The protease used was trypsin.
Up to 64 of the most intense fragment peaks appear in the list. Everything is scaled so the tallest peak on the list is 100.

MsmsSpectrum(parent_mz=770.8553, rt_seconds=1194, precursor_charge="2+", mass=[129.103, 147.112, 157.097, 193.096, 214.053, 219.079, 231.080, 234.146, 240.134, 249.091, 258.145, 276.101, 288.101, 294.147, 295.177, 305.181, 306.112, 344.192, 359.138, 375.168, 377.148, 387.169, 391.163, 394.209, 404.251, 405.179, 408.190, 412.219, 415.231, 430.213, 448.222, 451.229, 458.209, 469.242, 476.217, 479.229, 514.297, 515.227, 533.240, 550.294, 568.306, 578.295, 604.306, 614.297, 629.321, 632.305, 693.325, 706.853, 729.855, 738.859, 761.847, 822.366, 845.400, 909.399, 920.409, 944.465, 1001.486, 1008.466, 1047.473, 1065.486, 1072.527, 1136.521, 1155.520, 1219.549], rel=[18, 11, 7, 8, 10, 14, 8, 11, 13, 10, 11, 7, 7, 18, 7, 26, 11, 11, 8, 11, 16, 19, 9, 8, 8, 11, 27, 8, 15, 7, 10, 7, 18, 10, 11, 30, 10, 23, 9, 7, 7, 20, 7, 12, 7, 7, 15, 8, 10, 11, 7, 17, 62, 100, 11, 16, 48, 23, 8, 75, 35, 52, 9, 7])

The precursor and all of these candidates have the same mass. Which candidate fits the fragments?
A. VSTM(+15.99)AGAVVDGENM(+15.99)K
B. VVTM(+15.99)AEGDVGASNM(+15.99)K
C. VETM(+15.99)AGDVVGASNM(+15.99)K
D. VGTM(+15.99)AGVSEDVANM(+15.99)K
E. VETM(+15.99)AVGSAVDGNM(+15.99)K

Answer: D
For the b and y ions, the match counts are 3 for A, 3 for B, 3 for C, 17 for D and 3 for E.

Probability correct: 99%
What each peak is: 147.11 [y1 +K]; 294.15 [y2 +M(+15.99)]; 408.19 [y3 +N]; 479.23 [y4 +A]; 578.30 [y5 +V]; 693.33 [y6 +D]; 822.37 [y7 +E]; 909.40 [y8 +S]; 1008.47 [y9 +V]; 1065.49 [y10 +G]; 1136.52 [y11 +A]; 157.10 [b2 +VG]; 258.15 [b3 +T]; 405.18 [b4 +M(+15.99)]; 476.22 [b5 +A]; 533.24 [b6 +G]; 632.31 [b7 +V]; 344.19 [y3-CH4SO]; 391.16 [y3-NH3]; 415.23 [y4-CH4SO]; 514.30 [y5-CH4SO]; 629.32 [y6-CH4SO]; 845.40 [y8-CH4SO]; 944.47 [y9-CH4SO]; 1001.49 [y10-CH4SO]; 1047.47 [y10-H2O]; 1072.53 [y11-CH4SO]; 240.13 [b3-H2O]; 387.17 [b4-H2O]; 412.22 [b5-CH4SO]; 458.21 [b5-H2O]; 469.24 [b6-CH4SO]; 515.23 [b6-H2O]; 568.31 [b7-CH4SO]; 614.30 [b7-H2O]; 129.10 [a2]; 448.22 [a5]; 761.85 [p-H2O++]; 219.08 [int(M(+15.99)A)]; 231.08 [int(TM(+15.99)-H2O)]; 249.09 [int(TM(+15.99))]; 276.10 [int(M(+15.99)AG)]; 288.10 [int(GTM(+15.99)-H2O)]; 306.11 [int(GTM(+15.99))]; 375.17 [int(M(+15.99)AGV)]; 377.15 [int(GTM(+15.99)A)]